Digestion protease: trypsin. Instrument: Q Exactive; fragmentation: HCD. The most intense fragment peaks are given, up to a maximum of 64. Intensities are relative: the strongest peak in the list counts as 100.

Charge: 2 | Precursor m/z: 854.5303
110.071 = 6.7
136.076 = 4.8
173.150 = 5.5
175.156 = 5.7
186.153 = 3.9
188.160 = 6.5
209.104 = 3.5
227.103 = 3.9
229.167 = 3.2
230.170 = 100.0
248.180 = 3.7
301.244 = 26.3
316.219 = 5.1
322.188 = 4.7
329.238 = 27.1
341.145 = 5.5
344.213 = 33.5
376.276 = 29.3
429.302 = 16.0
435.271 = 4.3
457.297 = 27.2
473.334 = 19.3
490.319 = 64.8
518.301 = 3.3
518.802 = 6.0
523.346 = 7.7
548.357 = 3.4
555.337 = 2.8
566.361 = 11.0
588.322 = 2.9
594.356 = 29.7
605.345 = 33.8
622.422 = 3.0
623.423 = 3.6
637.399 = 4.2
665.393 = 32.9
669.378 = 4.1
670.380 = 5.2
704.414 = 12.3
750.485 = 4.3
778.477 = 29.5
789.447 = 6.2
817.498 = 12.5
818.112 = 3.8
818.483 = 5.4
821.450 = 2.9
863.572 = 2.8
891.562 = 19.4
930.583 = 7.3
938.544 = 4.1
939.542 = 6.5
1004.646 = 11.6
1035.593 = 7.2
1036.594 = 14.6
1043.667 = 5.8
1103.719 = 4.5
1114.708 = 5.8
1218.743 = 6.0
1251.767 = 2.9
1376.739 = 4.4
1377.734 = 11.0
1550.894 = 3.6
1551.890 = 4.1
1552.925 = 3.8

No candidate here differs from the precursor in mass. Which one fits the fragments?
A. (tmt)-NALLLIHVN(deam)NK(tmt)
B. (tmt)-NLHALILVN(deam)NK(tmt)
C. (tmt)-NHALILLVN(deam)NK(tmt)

It is B, (tmt)-NLHALILVN(deam)NK(tmt). Matched b and y ions: 8 for A, 18 for B and 14 for C.

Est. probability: 99%
Labelled peaks:
110.07 H immonium
209.10 int(HA)
230.17 cleaved tag
316.22 a1
322.19 int(LHA)
344.21 b1
376.28 y1
429.30 a2
435.27 int(LHAL)
457.30 b2
490.32 y2
566.36 a3
588.32 y3-NH3
594.36 b3
605.35 y3
637.40 a4
665.39 b4
704.41 y4
750.49 a5
778.48 b5
817.50 y5
863.57 a6
891.56 b6
930.58 y6
1004.65 b7
1043.67 y7
1103.72 b8
1114.71 y8
1218.74 b9
1251.77 y9